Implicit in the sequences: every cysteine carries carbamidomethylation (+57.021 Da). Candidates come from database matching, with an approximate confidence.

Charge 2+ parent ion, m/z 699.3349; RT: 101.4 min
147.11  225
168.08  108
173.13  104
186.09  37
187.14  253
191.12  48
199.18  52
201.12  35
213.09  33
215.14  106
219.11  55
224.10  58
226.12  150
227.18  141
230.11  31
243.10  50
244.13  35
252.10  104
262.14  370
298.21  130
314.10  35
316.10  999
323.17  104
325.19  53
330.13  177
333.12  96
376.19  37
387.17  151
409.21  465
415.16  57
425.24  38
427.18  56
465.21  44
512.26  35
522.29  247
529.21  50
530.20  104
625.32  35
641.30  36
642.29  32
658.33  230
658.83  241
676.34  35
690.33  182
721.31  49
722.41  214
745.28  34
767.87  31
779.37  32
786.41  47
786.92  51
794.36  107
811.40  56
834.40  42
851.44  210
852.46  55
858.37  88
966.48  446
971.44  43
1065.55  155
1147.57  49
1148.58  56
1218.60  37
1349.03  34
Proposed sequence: QGM(+15.99)VDESLLFDK
Reliability: confident
Elemental formula: C60H96N14O22S
Calculated monoisotopic mass: 1396.6544 Da
Mass error: +0.6 ppm
Bond coverage: 9 of 11
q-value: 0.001
From protein: Survival protein SurA (B9G79_00075, A0A1Z3NCZ6)
Position in protein: 28-39
Annotated peaks: y1 147.11; b2-H2O 168.08; SL-CO internal 173.13; b2 186.09; LL-CO internal 199.18; SL internal 201.12; LL internal 227.18; y2-H2O 244.13; y2 262.14; b3-NH3 316.10; b3 333.12; LFD internal 376.19; y3 409.21; b4-NH3 415.16; y4 522.29; b5-H2O 529.21; b5-NH3 530.20; precursor-H2O 2+ 690.33; y6 722.41; b7-H2O 745.28; y7 851.44; b8-H2O 858.37; y8 966.48; b9-H2O 971.44; y9 1065.55; y10-CH4SO 1148.58

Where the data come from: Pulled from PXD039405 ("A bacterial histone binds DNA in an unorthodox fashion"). Experimental condition: organism: Bdellovibrio bacteriovorus; material: cells; extract: whole cell extract; method: Q Exactive, HCD, 120 min gradient. The peptides result from digestion with trypsin. Frag. method: HCD.